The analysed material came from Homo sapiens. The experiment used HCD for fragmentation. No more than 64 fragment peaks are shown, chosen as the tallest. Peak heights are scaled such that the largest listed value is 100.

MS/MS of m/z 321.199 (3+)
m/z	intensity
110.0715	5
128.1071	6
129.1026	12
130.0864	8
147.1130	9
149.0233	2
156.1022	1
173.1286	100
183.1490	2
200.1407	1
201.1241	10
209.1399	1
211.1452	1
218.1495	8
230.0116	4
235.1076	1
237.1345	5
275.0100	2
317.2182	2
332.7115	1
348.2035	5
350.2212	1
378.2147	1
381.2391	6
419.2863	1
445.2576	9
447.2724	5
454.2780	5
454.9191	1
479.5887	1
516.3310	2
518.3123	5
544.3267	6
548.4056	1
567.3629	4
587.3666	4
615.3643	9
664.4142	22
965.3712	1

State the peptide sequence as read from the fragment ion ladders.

The precursor at m/z 321.199, charge 3+, has a neutral mass of 960.575 Da.

Series: y; read from: C-terminus; start: water plus a proton (19.018):
y1 147.1130: +128.0952 = K
y2 218.1495: +71.0365 = A
y3 317.2182: +99.0687 = V
y4 454.2780: +137.0598 = H
y5 567.3629: +113.0849 = L/I
y6 664.4142: +97.0513 = P
From the end of the y ladder to the whole peptide (MH+): 297.17 = a gap of unknown composition

Combined: <297.17>PLHVAK. These steps give only the mass of each gap. L = Leu or Ile.

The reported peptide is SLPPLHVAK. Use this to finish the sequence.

Gap 297.17 -> SLP (297.169)
Calculated mass 960.576 Da; observed 960.575 Da.

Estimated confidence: 99%
Assignments: a2 = 173.1286 | y6 = 664.4142 | y1-H2O = 129.1026 | b2 = 201.1241 | y1 = 147.1130 | internal PPLHVA = 615.3643 | internal PPLH = 445.2576 | y1-NH3 = 130.0864 | y2 = 218.1495 | y7²⁺ = 381.2391 | internal PPLHV = 544.3267 | internal PLHVA = 518.3123 | internal PLH = 348.2035 | H immonium = 110.0715 | internal HV = 237.1345 | internal PLHV = 447.2724 | y4 = 454.2780 | y5 = 567.3629 | y3 = 317.2182 | internal LP-CO = 183.1490 | internal HV-CO = 209.1399 | y2-H2O = 200.1407 | internal LP = 211.1452 | internal LHV = 350.2212 | y6²⁺ = 332.7115